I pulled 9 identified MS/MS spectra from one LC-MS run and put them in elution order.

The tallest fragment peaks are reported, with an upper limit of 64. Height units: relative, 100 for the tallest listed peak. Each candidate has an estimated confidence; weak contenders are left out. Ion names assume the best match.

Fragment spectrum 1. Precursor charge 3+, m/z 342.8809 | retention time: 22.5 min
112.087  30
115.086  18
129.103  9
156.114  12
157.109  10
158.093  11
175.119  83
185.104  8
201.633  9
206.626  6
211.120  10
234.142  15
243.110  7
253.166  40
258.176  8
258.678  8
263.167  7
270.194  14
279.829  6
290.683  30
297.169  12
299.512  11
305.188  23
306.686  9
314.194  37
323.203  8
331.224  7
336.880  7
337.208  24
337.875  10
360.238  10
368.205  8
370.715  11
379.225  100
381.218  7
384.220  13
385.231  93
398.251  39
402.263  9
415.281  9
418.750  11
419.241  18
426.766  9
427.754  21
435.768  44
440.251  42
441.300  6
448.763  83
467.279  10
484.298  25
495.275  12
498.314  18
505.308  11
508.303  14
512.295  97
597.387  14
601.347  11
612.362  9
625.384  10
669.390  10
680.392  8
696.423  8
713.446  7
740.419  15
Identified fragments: y1 +R at 175.119; y2 +R at 331.224; y3 +A at 402.263; y3(2+) at 201.633; y4(2+) +L at 258.176; y7(2+) +AGN at 379.225; y8(3+) +R at 305.188; b2 +IR at 270.194; b4 +AG at 398.251; b5 +N at 512.295; b6 +L at 625.384; b7 +A at 696.423; b8(2+) +R at 426.766; y1-H2O at 157.109; y1-NH3 at 158.093; y2-NH3 at 314.194; y3-NH3 at 385.231; y4-NH3 at 498.314; y5-NH3 at 612.362; y5-NH3(2+) at 306.686; y6-NH3 at 669.390; y7-NH3 at 740.419; y7-NH3(2+) at 370.715; y8-NH3(2+) at 448.763; b2-NH3 at 253.166; b4-NH3 at 381.218; b5-NH3 at 495.275; a5 at 484.298; a6 at 597.387; precursor-H2O(3+) at 336.880; precursor-NH3(3+) at 337.208; int(AGN) at 243.110; immonium R-NH3 at 112.087
Peptide: IRAGNLARR, probability 99%
Calculated mass: 1025.6206 Da
Explained intensity: 68%
Order taken from the database: A3-G4

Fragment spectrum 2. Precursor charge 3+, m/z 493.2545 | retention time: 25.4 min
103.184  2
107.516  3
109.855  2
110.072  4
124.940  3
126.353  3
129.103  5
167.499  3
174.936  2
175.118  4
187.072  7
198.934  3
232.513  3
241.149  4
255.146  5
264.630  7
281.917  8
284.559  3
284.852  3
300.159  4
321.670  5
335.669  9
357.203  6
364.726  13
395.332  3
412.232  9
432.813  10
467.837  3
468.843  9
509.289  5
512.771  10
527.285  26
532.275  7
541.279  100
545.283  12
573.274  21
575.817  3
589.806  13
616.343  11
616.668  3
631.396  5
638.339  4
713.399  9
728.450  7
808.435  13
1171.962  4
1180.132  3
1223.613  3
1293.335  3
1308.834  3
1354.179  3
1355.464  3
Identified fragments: y3 +PPS at 300.159; y8 at 808.435; y11(2+) +SAP at 532.275; b6 at 573.274; b7(2+) +P at 335.669; b10(2+) +PTR at 512.771; b11(2+) +G at 541.279; b12(2+) +P at 589.806; b13(2+) +P at 638.339; a6 at 545.283; int(RSAP) at 412.232; int(PPTRG) at 509.289
Peptide: GNSRSAPPTRGPPPS, probability 99%
Calculated mass: 1476.7433 Da
Explained intensity: 50%
Order taken from the database: G1-R4, S5-A6, P8-R10, P14-S15

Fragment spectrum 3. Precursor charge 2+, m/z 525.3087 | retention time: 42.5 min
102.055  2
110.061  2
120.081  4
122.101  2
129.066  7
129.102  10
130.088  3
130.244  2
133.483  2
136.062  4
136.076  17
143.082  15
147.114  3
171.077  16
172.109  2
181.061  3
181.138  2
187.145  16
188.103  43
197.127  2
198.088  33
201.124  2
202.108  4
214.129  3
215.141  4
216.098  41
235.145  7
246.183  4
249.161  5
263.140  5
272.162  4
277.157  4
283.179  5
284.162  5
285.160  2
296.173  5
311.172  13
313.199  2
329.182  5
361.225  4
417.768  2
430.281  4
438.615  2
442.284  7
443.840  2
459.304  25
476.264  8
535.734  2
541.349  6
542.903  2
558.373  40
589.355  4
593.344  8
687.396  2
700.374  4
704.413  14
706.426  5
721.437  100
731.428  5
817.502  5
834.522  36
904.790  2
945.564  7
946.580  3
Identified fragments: y1 +K at 147.114; y2 +V at 246.183; y4 +GR at 459.304; y5 +V at 558.373; y6 +Y at 721.437; y6(2+) at 361.225; y7 +I at 834.522; y7(2+) at 417.768; b2 +NT at 216.098; b3 +I at 329.182; y1-H2O at 129.102; y1-NH3 at 130.088; y5-NH3 at 541.349; y6-NH3 at 704.413; y7-NH3 at 817.502; b2-H2O at 198.088; b3-H2O at 311.172; a2 at 188.103; int(TI-CO) at 187.145; int(TI-H2O) at 197.127; int(GR) at 214.129; int(TI) at 215.141; int(YV-CO) at 235.145; int(IY-CO) at 249.161; int(YV) at 263.140; int(IY) at 277.157; int(VGR) at 313.199; int(YVGR) at 476.264; immonium Y at 136.076
Peptide: NTIYVGRVK, probability 99%
Calculated mass: 1048.6029 Da
Explained intensity: 76%
Order taken from the database: N1-T2, G6-R7

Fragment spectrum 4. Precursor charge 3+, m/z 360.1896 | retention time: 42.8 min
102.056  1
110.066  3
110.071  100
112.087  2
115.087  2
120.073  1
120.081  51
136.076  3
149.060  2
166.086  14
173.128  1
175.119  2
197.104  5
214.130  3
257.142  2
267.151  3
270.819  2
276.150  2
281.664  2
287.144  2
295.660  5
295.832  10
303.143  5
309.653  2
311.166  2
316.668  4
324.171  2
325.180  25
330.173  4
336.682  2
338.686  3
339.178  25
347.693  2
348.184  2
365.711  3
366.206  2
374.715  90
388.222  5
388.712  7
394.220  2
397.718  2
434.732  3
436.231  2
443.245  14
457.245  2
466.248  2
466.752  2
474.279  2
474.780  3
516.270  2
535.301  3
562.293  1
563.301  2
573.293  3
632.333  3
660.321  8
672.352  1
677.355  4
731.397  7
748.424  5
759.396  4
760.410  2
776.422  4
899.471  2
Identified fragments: y1 +F at 166.086; y2 +H at 303.143; b2 +GR at 214.130; b4(2+) +YR at 267.151; b5(2+) +G at 295.660; b6 +S at 677.355; b6(2+) at 339.178; b7 +V at 776.422; b7(2+) at 388.712; b8(2+) +H at 457.245; b2-NH3 at 197.104; b4-NH3 at 516.270; b5-NH3 at 573.293; b5-NH3(2+) at 287.144; b6-NH3 at 660.321; b6-H2O(2+) at 330.173; b7-NH3 at 759.396; a7 at 748.424; immonium H at 110.071; immonium R-NH3 at 112.087; immonium F at 120.081; immonium Y at 136.076
Peptide: GRYRGSVHF, probability 99%
Calculated mass: 1077.5468 Da
Explained intensity: 54%
Order taken from the database: G1-R2, Y3-R4

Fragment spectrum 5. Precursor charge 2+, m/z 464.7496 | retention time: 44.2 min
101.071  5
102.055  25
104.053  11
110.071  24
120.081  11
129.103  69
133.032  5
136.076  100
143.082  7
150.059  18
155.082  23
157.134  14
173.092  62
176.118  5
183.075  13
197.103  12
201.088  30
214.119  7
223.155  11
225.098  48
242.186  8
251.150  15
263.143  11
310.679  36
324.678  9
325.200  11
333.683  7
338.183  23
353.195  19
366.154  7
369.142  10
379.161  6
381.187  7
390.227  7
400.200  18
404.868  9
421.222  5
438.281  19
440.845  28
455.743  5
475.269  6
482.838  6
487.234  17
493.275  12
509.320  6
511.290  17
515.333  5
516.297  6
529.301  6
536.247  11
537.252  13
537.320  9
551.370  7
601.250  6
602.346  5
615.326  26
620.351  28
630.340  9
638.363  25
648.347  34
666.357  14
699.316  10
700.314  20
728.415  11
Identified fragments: y1 +M at 150.059; y2 +I at 263.143; y3 +H at 400.200; y4 +S at 487.234; y5 +K at 615.326; y6 +L at 728.415; b2 +EA at 201.088; b5 +LKS at 529.301; b6 +H at 666.357; b6(2+) at 333.683; b7(2+) +I at 390.227; b2-H2O at 183.075; b5-H2O at 511.290; b6-H2O at 648.347; b6-H2O(2+) at 324.678; a1 at 102.055; a2 at 173.092; a6 at 638.363; precursor-H2O(2+) at 455.743; int(SHI) at 338.183; int(KSH) at 353.195; immonium M at 104.053; immonium H at 110.071
Peptide: EALKSHIM, probability 99%
Calculated mass: 927.4848 Da
Explained intensity: 40%
Order taken from the database: E1-A2

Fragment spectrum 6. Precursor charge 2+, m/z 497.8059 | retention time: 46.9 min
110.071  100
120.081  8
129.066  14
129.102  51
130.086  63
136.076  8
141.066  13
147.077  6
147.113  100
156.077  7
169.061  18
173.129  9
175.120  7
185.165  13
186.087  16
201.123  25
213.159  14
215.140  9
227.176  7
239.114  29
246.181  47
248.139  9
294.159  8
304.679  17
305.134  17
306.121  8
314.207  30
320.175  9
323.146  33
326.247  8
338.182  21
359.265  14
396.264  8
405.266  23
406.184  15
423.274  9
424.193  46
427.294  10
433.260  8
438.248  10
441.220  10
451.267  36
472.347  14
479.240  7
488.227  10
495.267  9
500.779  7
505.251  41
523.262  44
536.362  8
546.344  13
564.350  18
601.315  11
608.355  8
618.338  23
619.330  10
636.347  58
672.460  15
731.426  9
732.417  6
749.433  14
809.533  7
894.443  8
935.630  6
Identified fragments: y1 +K at 147.113; y2 +V at 246.181; y3 +L at 359.265; y4 +L at 472.347; y6 +TV at 672.460; y7 +H at 809.533; y7(2+) at 405.266; b2 +GQ at 186.087; b3 +H at 323.146; b4 +T at 424.193; b5 +V at 523.262; b6 +L at 636.347; b7 +L at 749.433; y1-H2O at 129.102; y1-NH3 at 130.086; y7-H2O(2+) at 396.264; b2-NH3 at 169.061; b3-H2O at 305.134; b3-NH3 at 306.121; b4-H2O at 406.184; b5-H2O at 505.251; b6-H2O at 618.338; b7-H2O at 731.426; a5 at 495.267; a6 at 608.355; int(TV-CO) at 173.129; int(VL-CO) at 185.165; int(TV) at 201.123; int(VL) at 213.159; int(LL) at 227.176; int(HT) at 239.114; int(TVL) at 314.207; int(HTV) at 338.182; int(TVLL) at 427.294; int(HTVL) at 451.267; immonium H at 110.071
Peptide: GQHTVLLVK, probability 99%
Calculated mass: 993.5971 Da
Explained intensity: 79%
Order taken from the database: G1-Q2

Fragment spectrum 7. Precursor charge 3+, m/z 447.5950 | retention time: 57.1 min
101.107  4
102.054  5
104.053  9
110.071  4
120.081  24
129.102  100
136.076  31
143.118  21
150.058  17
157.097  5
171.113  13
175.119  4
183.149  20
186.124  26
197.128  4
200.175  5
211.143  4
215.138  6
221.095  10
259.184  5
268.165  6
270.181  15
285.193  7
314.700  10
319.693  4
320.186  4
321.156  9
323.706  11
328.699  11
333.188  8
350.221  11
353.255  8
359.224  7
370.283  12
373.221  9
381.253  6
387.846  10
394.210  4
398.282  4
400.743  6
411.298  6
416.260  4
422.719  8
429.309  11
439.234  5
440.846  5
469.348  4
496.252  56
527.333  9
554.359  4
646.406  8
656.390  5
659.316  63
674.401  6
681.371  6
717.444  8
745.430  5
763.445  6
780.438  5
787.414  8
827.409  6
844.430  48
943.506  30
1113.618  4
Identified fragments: y3 +TRY at 439.234; y4 +G at 496.252; y5 +Y at 659.316; y6 +K at 787.414; y6(2+) at 394.210; y7 +G at 844.430; y7(2+) at 422.719; y8 +V at 943.506; y10 +GI at 1113.618; b3 +KVG at 285.193; b4 +I at 398.282; b6 +VG at 554.359; y2-NH3 at 321.156; y7-NH3 at 827.409; b2-NH3 at 211.143; b3-NH3 at 268.165; b4-NH3 at 381.253; a1 at 101.107; a2 at 200.175; a4 at 370.283; int(VGI) at 270.181; immonium Y at 136.076
Peptide: KVGIVGKYGTRY, probability 99%
Calculated mass: 1339.7612 Da
Explained intensity: 42%
Order taken from the database: K1-V2, T10-Y12

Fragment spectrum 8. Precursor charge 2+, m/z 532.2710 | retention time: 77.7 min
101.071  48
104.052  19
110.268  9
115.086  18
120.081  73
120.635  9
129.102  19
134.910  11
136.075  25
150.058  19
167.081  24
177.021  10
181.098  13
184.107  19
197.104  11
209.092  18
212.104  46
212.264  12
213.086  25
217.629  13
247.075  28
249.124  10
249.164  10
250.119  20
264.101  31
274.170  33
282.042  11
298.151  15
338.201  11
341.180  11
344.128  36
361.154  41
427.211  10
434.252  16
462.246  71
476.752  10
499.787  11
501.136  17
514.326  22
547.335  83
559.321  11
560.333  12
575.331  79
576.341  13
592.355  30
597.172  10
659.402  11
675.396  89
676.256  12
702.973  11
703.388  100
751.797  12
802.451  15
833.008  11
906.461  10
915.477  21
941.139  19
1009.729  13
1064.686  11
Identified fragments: y1 +M at 150.058; y2 +N at 264.101; y3 +P at 361.154; b4 at 462.246; b5 +I at 575.331; b6 +Q at 703.388; y2-NH3 at 247.075; y3-NH3 at 344.128; b2-NH3 at 197.104; b3-NH3 at 298.151; a4 at 434.252; a5 at 547.335; a6 at 675.396; immonium Q at 101.071; immonium M at 104.052; immonium F at 120.081
Peptide: GRTFIQPNM, probability 99%
Calculated mass: 1062.5280 Da
Explained intensity: 53%
Order taken from the database: G1-F4

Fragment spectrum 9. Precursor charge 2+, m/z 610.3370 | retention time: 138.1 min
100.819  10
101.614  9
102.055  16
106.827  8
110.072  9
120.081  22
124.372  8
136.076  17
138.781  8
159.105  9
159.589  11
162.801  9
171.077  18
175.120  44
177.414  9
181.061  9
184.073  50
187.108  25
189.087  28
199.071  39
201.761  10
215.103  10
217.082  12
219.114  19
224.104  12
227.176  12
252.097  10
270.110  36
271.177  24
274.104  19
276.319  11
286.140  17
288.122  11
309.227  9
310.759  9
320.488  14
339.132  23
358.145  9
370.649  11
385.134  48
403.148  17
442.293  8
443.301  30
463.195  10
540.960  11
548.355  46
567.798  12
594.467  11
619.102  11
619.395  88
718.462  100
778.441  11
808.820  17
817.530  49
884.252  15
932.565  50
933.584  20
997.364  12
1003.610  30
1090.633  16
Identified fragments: y1 +R at 175.120; y4 +FIL at 548.355; y5 +A at 619.395; y6 +V at 718.462; y7 +V at 817.530; y8 +D at 932.565; y9 +A at 1003.610; y10 +S at 1090.633; b2 +ES at 217.082; b3 +A at 288.122; b4 +D at 403.148; y2-NH3 at 271.177; b2-H2O at 199.071; b3-H2O at 270.110; b4-H2O at 385.134; a1 at 102.055; a2 at 189.087; int(DV-CO) at 187.108; int(DV) at 215.103; int(AF) at 219.114; int(IL) at 227.176; int(SAD) at 274.104; int(ADV) at 286.140; immonium F at 120.081
Peptide: ESADVVAFILR, probability 99%
Calculated mass: 1218.6608 Da
Explained intensity: 62%
Order taken from the database: F8-L10

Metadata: The sample comes from Homo sapiens. These are peptides measured without any protease digest. Acquired with HCD fragmentation.